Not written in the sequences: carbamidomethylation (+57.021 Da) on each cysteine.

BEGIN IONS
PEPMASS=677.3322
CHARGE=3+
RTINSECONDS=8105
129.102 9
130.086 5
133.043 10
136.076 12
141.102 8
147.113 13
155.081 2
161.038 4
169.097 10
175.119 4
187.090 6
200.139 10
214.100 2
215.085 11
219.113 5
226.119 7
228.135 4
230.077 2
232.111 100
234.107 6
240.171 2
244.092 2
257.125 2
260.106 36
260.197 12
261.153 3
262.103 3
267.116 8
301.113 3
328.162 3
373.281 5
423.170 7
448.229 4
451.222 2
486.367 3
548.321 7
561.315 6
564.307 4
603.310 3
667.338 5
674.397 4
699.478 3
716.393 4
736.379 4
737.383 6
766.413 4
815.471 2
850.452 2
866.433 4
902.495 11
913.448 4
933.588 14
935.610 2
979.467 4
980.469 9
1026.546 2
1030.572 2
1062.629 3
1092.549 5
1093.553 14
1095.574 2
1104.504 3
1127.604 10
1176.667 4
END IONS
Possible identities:
- CVYMDNANEPHNVIILK, confident, 99%
Formula: C88H140N24O27S2
Explained intensity: 54%
Protein match: Zinc finger ZZ-type and EF-hand domain-containing protein 1 (ZZEF1, O43149)
Species: Homo sapiens
Residues whose order the peaks leave open: C1-V2, M4-A7, P10-H11, N12-V13
Annotation: y1-H2O = 129.102, y1-NH3 = 130.086, a1 = 133.043, immonium Y = 136.076, y1 = 147.113, int(DN) = 230.077, a2 = 232.111, int(NE) = 244.092, b2 = 260.106, y2 = 260.197, int(DNA) = 301.113, y3 = 373.281, b3 = 423.170, int(PHNV) = 448.229, y4 = 486.367, int(PHNVI) = 561.315, int(PHNVII) = 674.397, y6 = 699.478, y8 = 933.588, y9 = 1062.629, y10 = 1176.667
Probably mixed in: CVLNEGMPIYR, charge 2, m/z 676.33; its peaks: y1 = 175.119, y4 = 548.321, y6 = 736.379, y8 = 979.467, y9 = 1092.549

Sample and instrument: The sample derives from Homo sapiens. For digestion, trypsin was used. Fragmentation method: HCD.